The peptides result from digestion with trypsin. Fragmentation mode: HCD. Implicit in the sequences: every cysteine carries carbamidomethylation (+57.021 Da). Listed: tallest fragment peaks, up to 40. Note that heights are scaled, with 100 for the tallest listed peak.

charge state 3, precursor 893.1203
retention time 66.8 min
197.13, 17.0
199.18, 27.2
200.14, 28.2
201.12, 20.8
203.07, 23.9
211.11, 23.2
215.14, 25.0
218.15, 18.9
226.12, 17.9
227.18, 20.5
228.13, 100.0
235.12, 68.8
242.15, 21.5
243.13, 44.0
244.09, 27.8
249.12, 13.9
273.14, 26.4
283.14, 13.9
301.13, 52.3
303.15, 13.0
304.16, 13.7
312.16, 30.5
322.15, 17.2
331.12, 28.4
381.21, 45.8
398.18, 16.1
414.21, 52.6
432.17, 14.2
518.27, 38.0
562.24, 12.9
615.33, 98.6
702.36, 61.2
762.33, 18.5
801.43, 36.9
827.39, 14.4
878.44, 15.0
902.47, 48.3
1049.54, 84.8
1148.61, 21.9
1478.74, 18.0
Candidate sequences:
  INWMK(carb)AGILESDQVFTVSPHYAK [strong, 85%]
  other [very weak, 15%]
Chemical formula: C122H185N31O35S
Theoretical neutral mass: 2676.3370 Da
Precursor mass error: +0.8 ppm
Share of listed intensity explained: 89%
Backbone bonds with an ion: 12 of 22
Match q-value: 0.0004
Precursor neutral mass: 2676.339 Da
Residues whose order the peaks leave open: I1-N2, M4-E10, S11-Q13, A22-K23
Peak labels:
199.18	int(IL-CO)
200.14	a2
201.12	y2-NH3
203.07	int(SD)
211.11	b2-NH3
215.14	int(LE-CO)
218.15	y2
227.18	int(IL)
228.13	b2
235.12	int(PH)
242.15	int(AGI)
243.13	int(LE)
244.09	int(DQ)
249.12	int(FT)
273.14	int(NW-CO)
301.13	int(NW)
303.15	int(MK(carb))
322.15	int(SPH)
331.12	int(SDQ)
381.21	y3
398.18	int(PHY)
414.21	b3
432.17	int(NWM)
518.27	y4
615.33	y5
702.36	y6
801.43	y7
827.39	b7-NH3
902.47	y8
1049.54	y9
1148.61	y10
1478.74	y13